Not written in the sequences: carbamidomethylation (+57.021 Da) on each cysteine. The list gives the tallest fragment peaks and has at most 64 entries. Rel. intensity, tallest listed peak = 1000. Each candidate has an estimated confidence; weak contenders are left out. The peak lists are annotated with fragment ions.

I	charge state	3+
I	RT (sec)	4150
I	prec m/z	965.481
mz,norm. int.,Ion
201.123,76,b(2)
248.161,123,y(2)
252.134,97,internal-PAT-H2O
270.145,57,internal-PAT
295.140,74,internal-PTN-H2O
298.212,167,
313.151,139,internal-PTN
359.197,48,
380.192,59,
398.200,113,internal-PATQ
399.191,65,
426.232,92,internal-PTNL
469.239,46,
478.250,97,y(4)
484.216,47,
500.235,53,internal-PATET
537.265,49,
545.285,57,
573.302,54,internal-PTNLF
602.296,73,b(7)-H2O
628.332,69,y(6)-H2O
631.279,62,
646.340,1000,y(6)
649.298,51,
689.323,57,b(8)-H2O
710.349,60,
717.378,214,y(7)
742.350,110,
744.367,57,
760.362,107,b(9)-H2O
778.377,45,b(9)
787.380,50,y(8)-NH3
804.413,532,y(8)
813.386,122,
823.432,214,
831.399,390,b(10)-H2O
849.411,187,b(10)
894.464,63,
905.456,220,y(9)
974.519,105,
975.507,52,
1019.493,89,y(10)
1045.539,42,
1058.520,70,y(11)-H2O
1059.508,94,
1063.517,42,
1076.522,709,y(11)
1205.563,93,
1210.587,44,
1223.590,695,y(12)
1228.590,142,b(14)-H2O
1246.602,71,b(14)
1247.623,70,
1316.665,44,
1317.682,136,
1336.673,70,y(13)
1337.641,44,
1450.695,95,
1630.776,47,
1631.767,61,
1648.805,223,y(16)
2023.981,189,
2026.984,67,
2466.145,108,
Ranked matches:
* SLFGGTGSAAPATQPTNLFGNTSAPATETK, 0.99
Theoretical neutral mass: 2893.4094 Da; Matched intensity: 70%; Bonds covered: 14 of 29; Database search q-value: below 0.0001; From protein: RanBD1 domain-containing protein (SMACR_06564, A0A8S8ZUH4); Neutral mass: 2893.421 Da

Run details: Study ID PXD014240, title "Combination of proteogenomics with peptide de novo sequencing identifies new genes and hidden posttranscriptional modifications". The sample analysed here came from Sordaria macrospora. Mycelium ground in liquid nitrogen, buffer extraction, ethanol precipitation, trypsin or GluC digestion; fractionated peptides on Ultimate 3000 nanoLC with Q Exactive HF, or unfractionated on Orbitrap Fusion Lumos for label-free quantification and PRM; PEAKS searches. Sample details: strain: R19027 (wild type); genotype: wild type; genome: PRJNA391581; material: mycelium; time: 7 days; medium: BMM liquid medium; method: trypsin digestion, pH 8. Proteolysis: trypsin.